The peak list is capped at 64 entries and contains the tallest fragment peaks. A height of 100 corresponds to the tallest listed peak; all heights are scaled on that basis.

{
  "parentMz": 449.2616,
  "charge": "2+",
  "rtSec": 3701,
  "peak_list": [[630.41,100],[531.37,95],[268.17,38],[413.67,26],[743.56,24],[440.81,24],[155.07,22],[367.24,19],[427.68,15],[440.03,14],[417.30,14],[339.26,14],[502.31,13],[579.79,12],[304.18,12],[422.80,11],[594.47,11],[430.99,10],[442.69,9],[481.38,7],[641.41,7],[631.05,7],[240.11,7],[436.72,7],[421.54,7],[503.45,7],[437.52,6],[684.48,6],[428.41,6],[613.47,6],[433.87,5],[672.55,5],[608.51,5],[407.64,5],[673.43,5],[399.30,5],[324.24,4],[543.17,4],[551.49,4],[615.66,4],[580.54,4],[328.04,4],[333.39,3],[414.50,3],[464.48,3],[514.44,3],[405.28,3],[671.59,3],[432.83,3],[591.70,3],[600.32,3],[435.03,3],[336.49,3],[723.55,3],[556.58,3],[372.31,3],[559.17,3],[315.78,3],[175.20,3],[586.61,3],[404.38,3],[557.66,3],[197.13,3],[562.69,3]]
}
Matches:
  [Delta:H(2)C(2)]-AGIVNLER - 85%
Theoretical neutral mass: 896.5080 Da | Bond coverage: 6 of 7 | Protein: Formate--tetrahydrofolate ligase (fhs, A6QHR5) | Organism: Staphylococcus aureus | Residues the ladder does not order: A1-G2
Annotation: b2 = 155.07, y1 = 175.20, b3 = 268.17, y2 = 304.18, a4 = 339.26, b4 = 367.24, y3-H2O = 399.30, y3 = 417.30, b5 = 481.38, y4 = 531.37, b6 = 594.47, y5 = 630.41, b7 = 723.55, y6 = 743.56

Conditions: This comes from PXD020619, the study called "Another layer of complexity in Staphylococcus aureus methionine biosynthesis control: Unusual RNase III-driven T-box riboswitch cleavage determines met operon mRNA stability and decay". Source species: Staphylococcus aureus subsp. aureus str. Newman. The protease here was trypsin. The fragments were produced by CID. Fragment m/z values are accurate only to about 0.5.